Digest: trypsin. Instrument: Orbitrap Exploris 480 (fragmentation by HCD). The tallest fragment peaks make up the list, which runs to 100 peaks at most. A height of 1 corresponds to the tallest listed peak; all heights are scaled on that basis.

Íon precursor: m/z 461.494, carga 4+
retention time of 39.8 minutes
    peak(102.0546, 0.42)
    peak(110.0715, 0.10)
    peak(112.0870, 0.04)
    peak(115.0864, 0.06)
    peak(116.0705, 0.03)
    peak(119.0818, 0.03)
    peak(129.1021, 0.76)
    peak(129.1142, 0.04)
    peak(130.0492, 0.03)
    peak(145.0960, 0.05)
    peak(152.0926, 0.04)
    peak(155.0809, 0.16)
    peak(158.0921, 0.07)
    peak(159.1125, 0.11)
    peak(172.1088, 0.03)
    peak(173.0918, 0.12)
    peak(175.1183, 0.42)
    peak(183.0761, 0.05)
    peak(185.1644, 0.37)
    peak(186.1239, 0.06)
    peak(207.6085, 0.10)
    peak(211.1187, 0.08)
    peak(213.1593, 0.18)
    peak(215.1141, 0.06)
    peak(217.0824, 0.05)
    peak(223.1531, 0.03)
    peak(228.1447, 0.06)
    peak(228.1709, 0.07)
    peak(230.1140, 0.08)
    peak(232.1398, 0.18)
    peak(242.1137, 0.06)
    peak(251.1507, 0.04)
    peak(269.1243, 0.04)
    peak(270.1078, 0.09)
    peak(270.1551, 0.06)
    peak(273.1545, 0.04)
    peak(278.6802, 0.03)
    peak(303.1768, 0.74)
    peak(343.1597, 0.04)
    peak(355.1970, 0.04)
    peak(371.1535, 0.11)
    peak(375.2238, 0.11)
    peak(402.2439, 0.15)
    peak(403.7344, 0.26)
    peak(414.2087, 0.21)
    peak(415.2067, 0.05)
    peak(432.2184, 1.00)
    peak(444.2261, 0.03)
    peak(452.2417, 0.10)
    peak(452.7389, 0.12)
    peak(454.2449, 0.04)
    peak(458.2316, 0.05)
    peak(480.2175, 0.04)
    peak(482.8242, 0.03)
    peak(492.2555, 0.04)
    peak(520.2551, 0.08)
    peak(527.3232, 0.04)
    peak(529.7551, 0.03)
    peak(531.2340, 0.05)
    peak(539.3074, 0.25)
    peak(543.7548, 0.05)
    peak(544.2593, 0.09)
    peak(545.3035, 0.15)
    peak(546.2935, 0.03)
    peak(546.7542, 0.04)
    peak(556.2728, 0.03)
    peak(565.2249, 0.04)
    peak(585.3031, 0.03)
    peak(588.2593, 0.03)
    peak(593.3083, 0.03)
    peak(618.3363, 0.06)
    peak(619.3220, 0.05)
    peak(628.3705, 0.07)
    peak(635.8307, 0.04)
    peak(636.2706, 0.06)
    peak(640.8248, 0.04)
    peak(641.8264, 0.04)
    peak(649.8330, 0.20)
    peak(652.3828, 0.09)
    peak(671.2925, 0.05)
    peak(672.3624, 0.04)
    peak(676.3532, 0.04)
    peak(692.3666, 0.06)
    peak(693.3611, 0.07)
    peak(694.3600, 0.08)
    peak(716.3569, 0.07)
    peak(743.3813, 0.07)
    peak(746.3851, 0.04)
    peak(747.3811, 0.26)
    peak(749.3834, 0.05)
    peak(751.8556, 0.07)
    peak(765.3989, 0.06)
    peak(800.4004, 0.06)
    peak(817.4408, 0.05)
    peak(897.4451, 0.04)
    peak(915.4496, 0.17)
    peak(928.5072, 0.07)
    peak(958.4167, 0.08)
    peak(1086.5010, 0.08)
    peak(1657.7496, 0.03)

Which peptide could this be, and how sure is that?
* LVKGETDGKPGSEIEAGR (confidence 99%)

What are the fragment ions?
175.1183 = y1; 232.1398 = y2; 303.1768 = y3; 152.0926 = y3++; 432.2184 = y4; 545.3035 = y5; 273.1545 = y5++; 915.4496 = y9; 458.2316 = y9++; 751.8556 = y15++; 213.1593 = b2; 527.3232 = b5; 628.3705 = b6; 928.5072 = b9; 585.3031 = b12++; 649.8330 = b13++; 158.0921 = y1-NH3; 215.1141 = y2-NH3; 414.2087 = y4-H2O; 207.6085 = y4-H2O++; 897.4451 = y9-H2O; 640.8248 = b13-H2O++; 185.1644 = a2; 155.0809 = int(PG); 186.1239 = int(KG); 217.0824 = int(TD); 228.1709 = int(VK); 242.1137 = int(PGS); 371.1535 = int(PGSE); 102.0546 = imm E; 112.0870 = imm R-NH3; 129.1142 = imm R

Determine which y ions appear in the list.
y1, y2, y3, y4, y5, y9 and y15.

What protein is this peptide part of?
Rhamnose periplasmic binding protein (rhaS, Q1M5X3, Rhizobium johnstonii), residues 291 to 308; it is shared, with other genes numbering 2.

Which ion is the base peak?
For m/z 432.2184, the assignment is y4: the last 4 residues (EAGR), charge 1+.